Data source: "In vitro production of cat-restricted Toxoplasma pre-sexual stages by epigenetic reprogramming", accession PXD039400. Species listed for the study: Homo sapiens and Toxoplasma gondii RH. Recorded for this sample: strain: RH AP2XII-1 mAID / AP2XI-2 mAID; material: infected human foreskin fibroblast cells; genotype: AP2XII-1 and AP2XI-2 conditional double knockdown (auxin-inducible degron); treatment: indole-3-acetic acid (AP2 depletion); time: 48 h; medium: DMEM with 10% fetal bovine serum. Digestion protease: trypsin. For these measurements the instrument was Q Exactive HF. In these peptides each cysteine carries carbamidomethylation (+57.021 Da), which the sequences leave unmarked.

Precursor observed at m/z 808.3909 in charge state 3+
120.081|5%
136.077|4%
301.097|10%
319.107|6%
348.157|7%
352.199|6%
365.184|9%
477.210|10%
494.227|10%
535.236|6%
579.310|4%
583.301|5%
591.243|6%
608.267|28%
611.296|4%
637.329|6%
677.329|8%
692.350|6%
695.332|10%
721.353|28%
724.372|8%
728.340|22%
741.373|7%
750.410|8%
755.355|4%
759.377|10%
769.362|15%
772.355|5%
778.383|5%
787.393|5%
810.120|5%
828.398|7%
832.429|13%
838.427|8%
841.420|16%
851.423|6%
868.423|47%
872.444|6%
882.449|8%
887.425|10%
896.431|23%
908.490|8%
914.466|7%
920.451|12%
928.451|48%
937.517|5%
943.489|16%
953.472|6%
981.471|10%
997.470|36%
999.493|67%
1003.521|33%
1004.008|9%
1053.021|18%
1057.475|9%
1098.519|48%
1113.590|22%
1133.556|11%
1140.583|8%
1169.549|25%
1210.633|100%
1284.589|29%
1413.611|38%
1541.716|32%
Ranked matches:
1. GTCVTLHLKEDATEFLNEW[Dioxidation]K - 90%
Formula: C106H163N27O36S
Calculated monoisotopic mass: 2422.1475 Da
Mass error: +1.4 ppm
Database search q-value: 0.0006
Source protein: Heat shock protein 90, putative (BN1205_104350, B9QJS4)
Position in protein: 252-271
Neutral mass: 2422.151 Da
Residues the ladder does not order: G1-C3, V4-L6, W19-K20
Annotated peaks:
ion	m/z
y2	365.184
y3	494.227
y4	608.267
y5	721.353
y6	868.423
y7	997.470
y8	1098.519
y9	1169.549
y10	1284.589
y11	1413.611
y12	1541.716
y14 2+	896.431
y17 2+	1053.021
b3	319.107
b7	769.362
b8	882.449
b14 2+	778.383
y2-NH3	348.157
y4-NH3	591.243
y14-H2O 2+	887.425
b3-H2O	301.097
a7	741.373
internal-TLH	352.199
Imm-F	120.081